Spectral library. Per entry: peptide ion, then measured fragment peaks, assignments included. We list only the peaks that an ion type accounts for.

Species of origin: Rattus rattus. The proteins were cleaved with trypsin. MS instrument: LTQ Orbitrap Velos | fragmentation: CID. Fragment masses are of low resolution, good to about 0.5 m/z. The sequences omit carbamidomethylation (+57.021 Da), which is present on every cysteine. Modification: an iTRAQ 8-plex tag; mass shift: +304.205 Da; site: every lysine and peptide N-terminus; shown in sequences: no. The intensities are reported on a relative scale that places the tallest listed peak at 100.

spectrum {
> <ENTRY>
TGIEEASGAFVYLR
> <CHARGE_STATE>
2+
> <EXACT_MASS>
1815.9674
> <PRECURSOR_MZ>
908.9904
mass/charge & rel. int. % & Ion \\
406.3 & 18 & b1 \\
434.3 & 10 & y3-NH3 \\
445.3 & 18 & b2-H2O \\
451.4 & 19 & y3 \\
452.3 & 8 & y3 M+1 \\
463.3 & 43 & b2 \\
548.4 & 27 & a3 \\
550.4 & 10 & y4 \\
558.4 & 13 & b3-H2O \\
576.3 & 32 & b3 \\
687.5 & 13 & b4-H2O \\
697.6 & 20 & y5 or y13-H2O++ \\
705.4 & 55 & b4 \\
768.6 & 18 & y6 \\
816.5 & 19 & b5-H2O \\
825.5 & 52 & y7 \\
826.6 & 25 & y7 M+1 \\
834.6 & 62 & b5 \\
835.5 & 19 & b5 M+1 \\
912.6 & 42 & y8 \\
913.6 & 18 & y8 M+1 \\
974.5 & 17 & b7-H2O \\
983.6 & 98 & y9 \\
984.6 & 46 & y9 M+1 \\
992.6 & 15 & b7 \\
1031.7 & 7 & b8-H2O \\
1049.7 & 13 & b8 \\
1112.6 & 88 & y10 \\
1113.6 & 38 & y10 M+1 \\
1120.6 & 34 & b9 \\
1121.7 & 24 & b9 M+1 \\
1223.6 & 12 & y11-H2O \\
1241.6 & 100 & y11 \\
1242.6 & 59 & y11 M+1 \\
1267.6 & 19 & b10 \\
1268.6 & 9 & b10 M+1 \\
1354.7 & 23 & y12 \\
1355.7 & 18 & y12 M+1 \\
1366.7 & 30 & b11 \\
1367.8 & 14 & b11 M+1 \\
1411.7 & 97 & y13 \\
1412.7 & 67 & y13 M+1 \\
1642.8 & 14 & b13 \\
1643.8 & 8 & b13 M+1 \\
}
Assignment confidence: 99%

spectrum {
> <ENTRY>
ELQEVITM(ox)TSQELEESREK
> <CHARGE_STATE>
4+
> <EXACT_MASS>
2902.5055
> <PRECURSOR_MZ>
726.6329
mass/charge & rel. int. % & Ion \\
412.4 & 13 & y4++ \\
434.3 & 17 & b1 \\
451.4 & 22 & y1 \\
477.0 & 16 & y5++ \\
547.4 & 14 & b2 \\
548.4 & 7 & b2 M+1 \\
562.4 & 6 & y2-H2O \\
580.4 & 14 & y2 \\
598.1 & 15 & y7++ \\
630.3 & 40 & y13+++ \\
675.6 & 17 & b3 \\
676.5 & 5 & b3 M+1 \\
683.4 & 11 & b9++ \\
770.2 & 71 & y10++ \\
804.6 & 68 & b4 \\
805.5 & 23 & b4 M+1 \\
820.7 & 83 & y11++ \\
855.6 & 16 & b12++ \\
894.2 & 53 & y12++ \\
903.6 & 72 & b5 \\
904.6 & 30 & b5 M+1 \\
944.7 & 100 & y13++ \\
1001.3 & 44 & y14++ \\
1016.6 & 49 & b6 \\
1017.6 & 26 & b6 M+1 \\
1050.9 & 8 & y15++ \\
1117.6 & 6 & b7 \\
}
Assignment confidence: 99%

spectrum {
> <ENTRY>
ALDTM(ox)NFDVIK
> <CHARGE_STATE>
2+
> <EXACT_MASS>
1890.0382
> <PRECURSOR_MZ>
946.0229
mass/charge & rel. int. % & Ion \\
376.3 & 47 & b1 \\
377.3 & 8 & b1 M+1 \\
451.4 & 83 & y1 \\
452.4 & 6 & y1 M+1 \\
489.4 & 27 & b2 \\
564.4 & 28 & y2 \\
565.4 & 6 & y2 M+1 \\
604.4 & 100 & b3 \\
605.5 & 20 & b3 M+1 \\
663.5 & 64 & y3 \\
664.6 & 13 & y3 M+1 \\
705.4 & 12 & b4 \\
778.7 & 17 & y4 \\
966.6 & 9 & b6 \\
1039.7 & 26 & y6 \\
1113.6 & 16 & b7 \\
1228.6 & 51 & b8 \\
1229.6 & 48 & b8 M+1 \\
1287.7 & 39 & y8 \\
1288.7 & 22 & y8 M+1 \\
1327.7 & 26 & b9 \\
1328.6 & 16 & b9 M+1 \\
1402.7 & 15 & y9 \\
1403.7 & 9 & y9 M+1 \\
1440.7 & 41 & b10 \\
1441.7 & 32 & b10 M+1 \\
1515.8 & 18 & y10 \\
1516.8 & 12 & y10 M+1 \\
}
Assignment confidence: 99%

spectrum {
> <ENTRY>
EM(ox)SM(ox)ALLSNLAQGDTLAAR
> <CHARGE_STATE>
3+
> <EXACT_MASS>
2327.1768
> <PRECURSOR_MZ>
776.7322
mass/charge & rel. int. % & Ion \\
246.2 & 3 & y2 \\
317.2 & 9 & y3 \\
430.4 & 3 & y4 \\
434.4 & 2 & b1 \\
531.4 & 3 & y5 \\
685.4 & 10 & y7-H2O \\
686.5 & 2 & y7-H2O M+1 \\
703.4 & 31 & y7 \\
704.5 & 11 & y7 M+1 \\
714.1 & 100 & b10++ \\
749.4 & 9 & b11++ \\
813.6 & 26 & b12++ or y8-H2O \\
831.5 & 26 & y8 \\
832.6 & 12 & y8 M+1 \\
842.3 & 15 & b13++ \\
884.6 & 11 & y9-H2O \\
886.5 & 9 & b5 \\
887.5 & 4 & b5 M+1 \\
902.5 & 30 & y9 \\
903.6 & 17 & y9 M+1 \\
948.1 & 2 & y18++ \\
950.3 & 13 & b15++ \\
997.8 & 38 & b16-H2O++ \\
999.5 & 12 & b6 \\
1000.6 & 8 & b6 M+1 \\
1006.8 & 24 & b16++ \\
1042.1 & 17 & b17++ \\
1077.8 & 24 & b18++ \\
1112.6 & 14 & b7 \\
1113.6 & 9 & b7 M+1 \\
1199.7 & 5 & b8 \\
1200.7 & 2 & b8 M+1 \\
1216.7 & 2 & y12 \\
1497.9 & 2 & b11 \\
}
Assignment confidence: 99%

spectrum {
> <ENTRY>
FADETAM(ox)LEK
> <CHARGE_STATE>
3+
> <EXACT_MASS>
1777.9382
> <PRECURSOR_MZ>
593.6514
mass/charge & rel. int. % & Ion \\
420.8 & 5 & y4++ \\
451.4 & 100 & y1 \\
461.5 & 11 & b6-H2O++ \\
523.3 & 6 & b2 \\
544.0 & 20 & b7++ \\
562.4 & 51 & y2-H2O or y7-H2O++ \\
600.5 & 3 & b8++ \\
638.3 & 4 & b3 \\
639.4 & 2 & b3 M+1 \\
693.5 & 26 & y3 \\
694.5 & 6 & y3 M+1 \\
767.5 & 5 & b4 \\
768.6 & 1 & b4 M+1 \\
840.6 & 5 & y4 \\
841.6 & 2 & y4 M+1 \\
868.6 & 4 & b5 \\
869.6 & 2 & b5 M+1 \\
939.6 & 12 & b6 \\
940.5 & 5 & b6 M+1 \\
1086.6 & 10 & b7 \\
1087.6 & 3 & b7 M+1 \\
}
Assignment confidence: 99%